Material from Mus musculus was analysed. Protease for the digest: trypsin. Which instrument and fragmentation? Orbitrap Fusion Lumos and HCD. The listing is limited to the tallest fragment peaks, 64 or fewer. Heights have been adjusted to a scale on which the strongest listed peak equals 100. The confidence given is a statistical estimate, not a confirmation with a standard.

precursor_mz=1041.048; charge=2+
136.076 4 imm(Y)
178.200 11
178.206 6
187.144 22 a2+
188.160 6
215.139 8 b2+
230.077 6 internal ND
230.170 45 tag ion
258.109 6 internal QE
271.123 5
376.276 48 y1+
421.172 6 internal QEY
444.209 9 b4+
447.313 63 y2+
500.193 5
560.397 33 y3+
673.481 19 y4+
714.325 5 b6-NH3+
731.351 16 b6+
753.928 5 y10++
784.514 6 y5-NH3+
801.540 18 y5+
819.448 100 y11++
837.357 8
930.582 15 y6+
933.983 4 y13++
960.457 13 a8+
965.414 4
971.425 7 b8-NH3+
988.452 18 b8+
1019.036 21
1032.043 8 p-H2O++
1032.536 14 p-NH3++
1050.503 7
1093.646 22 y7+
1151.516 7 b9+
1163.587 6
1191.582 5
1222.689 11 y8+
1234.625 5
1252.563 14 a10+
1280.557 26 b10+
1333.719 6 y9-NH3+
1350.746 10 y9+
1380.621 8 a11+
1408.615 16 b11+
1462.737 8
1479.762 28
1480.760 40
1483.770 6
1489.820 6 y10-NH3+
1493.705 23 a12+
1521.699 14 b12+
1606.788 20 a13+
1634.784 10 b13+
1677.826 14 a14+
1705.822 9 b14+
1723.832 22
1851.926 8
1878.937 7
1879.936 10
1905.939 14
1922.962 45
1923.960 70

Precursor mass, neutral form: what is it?
The expression (m/z − 1.00728) × 2 evaluates to 2080.081 Da.

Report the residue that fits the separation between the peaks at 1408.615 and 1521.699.
Measured gap 113.084 versus residue mass 113.084: a match to leucine or isoleucine (L/I).

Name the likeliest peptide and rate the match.
  TLNDMRQEYEQLIAK(tmt), probability 99%

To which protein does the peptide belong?
Keratin, type I cytoskeletal 9 (KRT9, P35527, Homo sapiens), residues 322 to 336.